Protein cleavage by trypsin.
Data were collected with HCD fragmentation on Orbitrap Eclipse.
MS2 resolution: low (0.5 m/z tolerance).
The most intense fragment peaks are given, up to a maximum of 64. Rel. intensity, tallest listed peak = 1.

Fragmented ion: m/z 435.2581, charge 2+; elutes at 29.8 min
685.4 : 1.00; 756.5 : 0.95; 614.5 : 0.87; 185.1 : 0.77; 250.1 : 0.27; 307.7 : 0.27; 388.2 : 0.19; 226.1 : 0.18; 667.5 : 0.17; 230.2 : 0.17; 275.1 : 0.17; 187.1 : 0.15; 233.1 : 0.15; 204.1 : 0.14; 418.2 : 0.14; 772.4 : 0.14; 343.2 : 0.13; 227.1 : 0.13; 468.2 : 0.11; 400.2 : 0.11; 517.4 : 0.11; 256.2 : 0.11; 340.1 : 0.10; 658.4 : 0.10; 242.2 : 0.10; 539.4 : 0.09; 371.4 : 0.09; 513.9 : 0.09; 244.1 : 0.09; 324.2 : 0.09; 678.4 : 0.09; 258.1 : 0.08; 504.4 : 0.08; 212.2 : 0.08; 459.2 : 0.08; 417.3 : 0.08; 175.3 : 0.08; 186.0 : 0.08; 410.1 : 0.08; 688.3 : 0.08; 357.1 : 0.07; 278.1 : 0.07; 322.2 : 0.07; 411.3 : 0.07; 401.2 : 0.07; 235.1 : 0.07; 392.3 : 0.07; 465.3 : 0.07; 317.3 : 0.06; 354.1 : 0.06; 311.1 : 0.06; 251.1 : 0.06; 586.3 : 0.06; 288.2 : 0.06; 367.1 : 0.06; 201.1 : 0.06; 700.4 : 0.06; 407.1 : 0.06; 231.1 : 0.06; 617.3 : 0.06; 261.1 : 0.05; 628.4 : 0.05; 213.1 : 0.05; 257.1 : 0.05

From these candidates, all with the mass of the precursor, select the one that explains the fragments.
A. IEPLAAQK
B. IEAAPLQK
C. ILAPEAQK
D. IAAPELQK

IAAPELQK, choice D. b and y ions with a match: 4 for A, 3 for B, 4 for C and 10 for D.

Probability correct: 99%
Annotation:
185.1: b_2
256.2: b_3
275.1: y_2
307.7: y_5^2+
388.2: y_3
517.4: y_4
614.5: y_5
685.4: y_6
756.5: y_7